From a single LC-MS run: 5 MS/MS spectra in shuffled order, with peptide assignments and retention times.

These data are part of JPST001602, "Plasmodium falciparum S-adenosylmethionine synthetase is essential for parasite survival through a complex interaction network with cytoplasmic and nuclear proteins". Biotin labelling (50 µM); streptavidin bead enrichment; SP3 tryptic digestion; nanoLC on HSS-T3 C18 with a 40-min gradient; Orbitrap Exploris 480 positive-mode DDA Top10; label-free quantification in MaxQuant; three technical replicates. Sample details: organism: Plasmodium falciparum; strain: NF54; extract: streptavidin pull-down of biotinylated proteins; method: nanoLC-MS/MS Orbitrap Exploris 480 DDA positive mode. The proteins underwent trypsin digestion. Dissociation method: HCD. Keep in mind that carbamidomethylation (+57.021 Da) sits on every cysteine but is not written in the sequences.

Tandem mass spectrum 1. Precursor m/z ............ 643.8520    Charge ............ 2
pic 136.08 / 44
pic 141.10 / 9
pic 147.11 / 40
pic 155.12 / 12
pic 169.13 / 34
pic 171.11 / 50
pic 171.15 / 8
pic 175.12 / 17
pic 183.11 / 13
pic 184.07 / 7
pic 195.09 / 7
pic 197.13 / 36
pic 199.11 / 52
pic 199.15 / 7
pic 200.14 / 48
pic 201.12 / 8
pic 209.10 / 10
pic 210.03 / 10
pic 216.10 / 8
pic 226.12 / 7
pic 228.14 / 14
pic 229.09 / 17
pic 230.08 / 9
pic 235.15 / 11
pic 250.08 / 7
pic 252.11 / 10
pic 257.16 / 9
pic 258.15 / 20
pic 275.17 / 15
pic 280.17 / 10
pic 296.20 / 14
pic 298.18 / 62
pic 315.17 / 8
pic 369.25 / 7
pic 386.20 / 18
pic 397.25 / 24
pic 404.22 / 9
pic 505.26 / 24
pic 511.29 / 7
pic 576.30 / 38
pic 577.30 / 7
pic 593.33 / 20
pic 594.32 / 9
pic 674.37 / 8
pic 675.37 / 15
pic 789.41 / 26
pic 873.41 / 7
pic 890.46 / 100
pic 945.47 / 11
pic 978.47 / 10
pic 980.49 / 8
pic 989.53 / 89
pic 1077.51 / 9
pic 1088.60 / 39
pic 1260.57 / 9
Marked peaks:
m/z 147.11: y1 +K
m/z 275.17: y2 +Q
m/z 404.22: y3 +E
m/z 505.26: y4 +T
m/z 576.30: y5 +A
m/z 675.37: y6 +V
m/z 789.41: y7 +N
m/z 890.46: y8 +T
m/z 989.53: y9 +V
m/z 1088.60: y10 +V
m/z 593.33: y11(2+) +P
m/z 199.11: b2 +TP
m/z 298.18: b3 +V
m/z 397.25: b4 +V
m/z 257.16: y2-H2O
m/z 258.15: y2-NH3
m/z 386.20: y3-H2O
m/z 280.17: b3-H2O
m/z 594.32: b6-H2O
m/z 171.11: a2
m/z 369.25: a4
m/z 169.13: internal PV-CO
m/z 171.15: internal VV-CO
m/z 183.11: internal VT-H2O
m/z 197.13: internal PV
m/z 199.15: internal VV
m/z 201.12: internal VT
m/z 216.10: internal TN
m/z 296.20: internal PVV
m/z 315.17: internal VTN
Possible identities:
1) TPVVTNVATEQK, probability 0.99
RT: 19.9 min

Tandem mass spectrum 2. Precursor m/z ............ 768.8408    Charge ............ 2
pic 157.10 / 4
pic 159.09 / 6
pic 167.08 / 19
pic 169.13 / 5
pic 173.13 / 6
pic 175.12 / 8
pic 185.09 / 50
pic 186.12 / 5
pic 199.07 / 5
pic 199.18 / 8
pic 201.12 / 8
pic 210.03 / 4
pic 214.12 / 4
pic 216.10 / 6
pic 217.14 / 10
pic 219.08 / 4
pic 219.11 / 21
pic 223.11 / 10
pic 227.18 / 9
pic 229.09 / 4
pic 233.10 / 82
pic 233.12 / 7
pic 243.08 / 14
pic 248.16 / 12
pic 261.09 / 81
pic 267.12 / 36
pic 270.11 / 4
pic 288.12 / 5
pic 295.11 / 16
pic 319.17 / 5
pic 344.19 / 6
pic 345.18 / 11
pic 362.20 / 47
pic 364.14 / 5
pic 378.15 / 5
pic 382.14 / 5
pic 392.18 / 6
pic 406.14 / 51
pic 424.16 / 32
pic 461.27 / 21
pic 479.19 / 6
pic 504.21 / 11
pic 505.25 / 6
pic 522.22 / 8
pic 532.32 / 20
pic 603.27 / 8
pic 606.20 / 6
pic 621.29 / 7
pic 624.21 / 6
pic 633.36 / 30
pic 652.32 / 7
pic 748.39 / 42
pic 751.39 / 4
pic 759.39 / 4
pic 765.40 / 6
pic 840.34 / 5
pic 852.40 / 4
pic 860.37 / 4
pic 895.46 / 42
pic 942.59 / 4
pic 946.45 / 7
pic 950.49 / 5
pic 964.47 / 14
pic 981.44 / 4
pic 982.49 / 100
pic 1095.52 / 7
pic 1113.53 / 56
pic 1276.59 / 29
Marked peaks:
m/z 248.16: y2 +TK
m/z 362.20: y3 +N
m/z 461.27: y4 +V
m/z 532.32: y5 +A
m/z 633.36: y6 +T
m/z 748.39: y7 +D
m/z 895.46: y8 +F
m/z 982.49: y9 +S
m/z 1113.53: y10 +M
m/z 1276.59: y11 +Y
m/z 261.09: b2 +EM
m/z 424.16: b3 +Y
m/z 344.19: y3-H2O
m/z 345.18: y3-NH3
m/z 964.47: y9-H2O
m/z 1095.52: y10-H2O
m/z 243.08: b2-H2O
m/z 406.14: b3-H2O
m/z 233.10: a2
m/z 186.12: internal VN-CO
m/z 214.12: internal VN
m/z 216.10: internal NT
m/z 219.08: internal MS
m/z 267.12: internal MY-CO
m/z 270.11: internal DTA-H2O
m/z 288.12: internal DTA
m/z 295.11: internal MY
Possible identities:
1) EMYMSFDTAVNTK, probability 0.99
RT: 29.7 min

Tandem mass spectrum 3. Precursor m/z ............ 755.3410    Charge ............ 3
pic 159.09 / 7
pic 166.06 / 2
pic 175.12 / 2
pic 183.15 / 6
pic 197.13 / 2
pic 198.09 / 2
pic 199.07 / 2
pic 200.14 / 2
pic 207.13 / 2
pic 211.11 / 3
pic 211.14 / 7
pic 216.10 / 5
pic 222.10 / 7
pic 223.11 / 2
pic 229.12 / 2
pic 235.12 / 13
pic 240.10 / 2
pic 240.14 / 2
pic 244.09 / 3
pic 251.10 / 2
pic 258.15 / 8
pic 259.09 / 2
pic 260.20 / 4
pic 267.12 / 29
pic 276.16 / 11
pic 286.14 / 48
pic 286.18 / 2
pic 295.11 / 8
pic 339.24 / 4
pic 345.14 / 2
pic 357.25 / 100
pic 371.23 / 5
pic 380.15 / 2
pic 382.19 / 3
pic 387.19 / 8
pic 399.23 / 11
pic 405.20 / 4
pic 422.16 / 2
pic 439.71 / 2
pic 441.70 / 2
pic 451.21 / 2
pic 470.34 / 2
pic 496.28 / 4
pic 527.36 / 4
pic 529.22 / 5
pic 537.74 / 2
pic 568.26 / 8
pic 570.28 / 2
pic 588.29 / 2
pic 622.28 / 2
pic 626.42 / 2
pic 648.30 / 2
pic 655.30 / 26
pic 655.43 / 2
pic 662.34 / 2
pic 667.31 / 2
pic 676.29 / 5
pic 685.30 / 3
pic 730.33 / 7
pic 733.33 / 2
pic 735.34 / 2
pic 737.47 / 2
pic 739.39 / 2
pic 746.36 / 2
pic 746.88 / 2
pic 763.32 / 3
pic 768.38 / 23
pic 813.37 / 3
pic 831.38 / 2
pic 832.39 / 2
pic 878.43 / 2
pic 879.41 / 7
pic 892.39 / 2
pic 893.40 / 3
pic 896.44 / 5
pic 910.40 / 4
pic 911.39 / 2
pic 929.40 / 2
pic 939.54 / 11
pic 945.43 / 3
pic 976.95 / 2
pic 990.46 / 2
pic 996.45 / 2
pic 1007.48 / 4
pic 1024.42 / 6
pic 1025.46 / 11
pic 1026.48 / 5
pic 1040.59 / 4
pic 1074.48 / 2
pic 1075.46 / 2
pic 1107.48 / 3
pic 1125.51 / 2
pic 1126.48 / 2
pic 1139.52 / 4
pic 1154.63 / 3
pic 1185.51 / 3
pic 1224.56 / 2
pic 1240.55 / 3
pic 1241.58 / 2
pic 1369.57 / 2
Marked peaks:
m/z 276.16: y2 +EK
m/z 405.20: y3 +E
m/z 568.26: y4 +Y
m/z 655.30: y5 +S
m/z 768.38: y6 +L
m/z 896.44: y7 +Q
m/z 1139.52: y9 +NE
m/z 295.11: b2 +MY
m/z 529.22: b4 +PH
m/z 676.29: b5 +F
m/z 763.32: b6 +S
m/z 910.40: b7 +F
m/z 258.15: y2-H2O
m/z 387.19: y3-H2O
m/z 878.43: y7-H2O
m/z 879.41: y7-NH3
m/z 439.71: y7-H2O(2+)
m/z 1007.48: y8-H2O
m/z 892.39: b7-H2O
m/z 1107.48: b9-H2O
m/z 267.12: a2
m/z 648.30: a5
m/z 345.14: internal TNE
m/z 380.15: internal SYE
m/z 382.19: internal PHF
m/z 422.16: internal YEE
m/z 730.33: internal PHFSFN
Possible identities:
1) MYPHFSFNTNEQLSYEEK, probability 0.99
RT: 30.2 min

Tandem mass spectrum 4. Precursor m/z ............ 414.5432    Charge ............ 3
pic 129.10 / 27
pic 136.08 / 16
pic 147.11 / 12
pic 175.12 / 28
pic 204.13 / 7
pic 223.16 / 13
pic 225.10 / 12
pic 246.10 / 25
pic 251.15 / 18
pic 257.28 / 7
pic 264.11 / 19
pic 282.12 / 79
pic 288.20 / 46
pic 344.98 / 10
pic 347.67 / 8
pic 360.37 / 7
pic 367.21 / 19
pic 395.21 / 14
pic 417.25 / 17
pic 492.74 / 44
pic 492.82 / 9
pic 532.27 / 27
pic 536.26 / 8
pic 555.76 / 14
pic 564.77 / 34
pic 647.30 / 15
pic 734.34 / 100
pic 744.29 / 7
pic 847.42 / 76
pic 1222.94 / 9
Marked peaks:
m/z 175.12: y1 +R
m/z 288.20: y2 +I
m/z 417.25: y3 +E
m/z 532.27: y4 +D
m/z 647.30: y5 +D
m/z 734.34: y6 +S
m/z 847.42: y7 +L
m/z 492.74: y8(2+) +H
m/z 536.26: y9(2+) +S
m/z 564.77: y10(2+) +G
m/z 395.21: b4
m/z 555.76: y10-H2O(2+)
m/z 367.21: a4
m/z 223.16: internal HL-CO
m/z 225.10: internal SH
m/z 251.15: internal HL
m/z 264.11: internal GSH-H2O
m/z 282.12: internal GSH
Possible identities:
1) IGSHLSDDEIR, probability 0.99
RT: 18.7 min

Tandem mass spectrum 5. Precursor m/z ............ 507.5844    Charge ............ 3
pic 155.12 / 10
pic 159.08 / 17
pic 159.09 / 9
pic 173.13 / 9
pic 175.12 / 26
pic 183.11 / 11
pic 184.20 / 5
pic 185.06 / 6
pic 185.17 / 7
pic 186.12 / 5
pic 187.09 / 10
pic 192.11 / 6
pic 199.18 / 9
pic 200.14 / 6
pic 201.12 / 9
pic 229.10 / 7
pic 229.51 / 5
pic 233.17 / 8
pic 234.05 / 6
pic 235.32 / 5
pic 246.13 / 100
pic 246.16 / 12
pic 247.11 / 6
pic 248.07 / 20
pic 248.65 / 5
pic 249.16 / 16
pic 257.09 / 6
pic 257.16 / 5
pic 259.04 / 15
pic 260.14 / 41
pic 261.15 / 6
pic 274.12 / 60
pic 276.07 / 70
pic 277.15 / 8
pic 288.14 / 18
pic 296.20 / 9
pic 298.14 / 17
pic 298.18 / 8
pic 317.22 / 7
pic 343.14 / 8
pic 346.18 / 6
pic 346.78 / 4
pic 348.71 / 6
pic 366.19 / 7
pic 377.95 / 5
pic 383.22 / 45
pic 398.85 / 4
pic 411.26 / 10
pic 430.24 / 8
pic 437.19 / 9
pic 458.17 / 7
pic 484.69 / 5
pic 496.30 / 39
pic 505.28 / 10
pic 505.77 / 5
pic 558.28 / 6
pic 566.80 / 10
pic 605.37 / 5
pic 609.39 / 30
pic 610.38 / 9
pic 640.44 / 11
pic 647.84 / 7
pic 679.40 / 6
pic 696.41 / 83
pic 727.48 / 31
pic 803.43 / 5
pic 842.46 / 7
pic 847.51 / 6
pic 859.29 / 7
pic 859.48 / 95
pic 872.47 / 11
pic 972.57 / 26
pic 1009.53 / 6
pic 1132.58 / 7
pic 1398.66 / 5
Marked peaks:
m/z 175.12: y1 +R
m/z 246.16: y2 +A
m/z 383.22: y3 +H
m/z 192.11: y3(2+)
m/z 496.30: y4 +I
m/z 248.65: y4(2+)
m/z 609.39: y5 +L
m/z 696.41: y6 +S
m/z 348.71: y6(2+)
m/z 859.48: y7 +Y
m/z 430.24: y7(2+)
m/z 972.57: y8 +L
m/z 1132.58: y9 +C
m/z 566.80: y9(2+)
m/z 276.07: b2 +DC
m/z 366.19: y3-NH3
m/z 679.40: y6-NH3
m/z 842.46: y7-NH3
m/z 558.28: y9-NH3(2+)
m/z 248.07: a2
m/z 173.13: internal SL-CO
m/z 183.11: internal SL-H2O
m/z 201.12: internal SL
m/z 246.13: internal CI-CO
m/z 249.16: internal LY-CO
m/z 274.12: internal CI
m/z 277.15: internal LY
m/z 437.19: internal CLY
Possible identities:
1) DCICLYSLIHAR, probability 0.99
RT: 34.2 min